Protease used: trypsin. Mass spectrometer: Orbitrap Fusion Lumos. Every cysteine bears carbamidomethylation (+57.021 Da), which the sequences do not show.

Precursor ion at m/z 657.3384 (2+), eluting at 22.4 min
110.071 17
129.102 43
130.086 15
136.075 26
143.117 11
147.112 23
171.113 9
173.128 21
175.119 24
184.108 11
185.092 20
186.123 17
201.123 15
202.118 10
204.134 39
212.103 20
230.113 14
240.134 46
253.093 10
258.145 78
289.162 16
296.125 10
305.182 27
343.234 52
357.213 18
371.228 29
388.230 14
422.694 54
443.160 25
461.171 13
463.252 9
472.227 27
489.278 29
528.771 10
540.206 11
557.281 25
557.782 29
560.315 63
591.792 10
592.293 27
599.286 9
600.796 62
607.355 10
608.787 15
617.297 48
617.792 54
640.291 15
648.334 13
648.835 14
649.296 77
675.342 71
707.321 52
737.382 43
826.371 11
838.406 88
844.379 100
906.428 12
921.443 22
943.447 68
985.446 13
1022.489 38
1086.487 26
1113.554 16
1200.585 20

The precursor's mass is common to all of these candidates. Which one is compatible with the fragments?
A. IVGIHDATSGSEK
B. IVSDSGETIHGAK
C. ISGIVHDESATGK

Answer: C, ISGIVHDESATGK. How many b and y ions match? 3 for A, 3 for B and 19 for C.

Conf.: 99%
Labelled peaks:
147.112	y1
204.134	y2
305.182	y3
463.252	y5
592.293	y6
707.321	y7
844.379	y8
422.694	y8++
943.447	y9
472.227	y9++
528.771	y10++
1113.554	y11
557.281	y11++
1200.585	y12
600.796	y12++
201.123	b2
258.145	b3
371.228	b4
607.355	b6
129.102	y1-H2O
130.086	y1-NH3
186.123	y2-H2O
826.371	y8-H2O
591.792	y12-H2O++
240.134	b3-H2O
173.128	a2
343.234	a4
648.334	parent-H2O++
143.117	int. GI-CO
171.113	int. GI
253.093	int. HD
357.213	int. SGIV
110.071	immonium H
557.782	y11++ iso1
648.835	parent-H2O++ iso1
Likely also present: QTTM(ox)YDATVNR, 2+, precursor 658.30. Ions: y1 175.119, b2 230.113, y2 289.162, y3 388.230, y4 489.278, y5 560.315, y6 675.342, y7 838.406, y8 985.446, y9 1086.487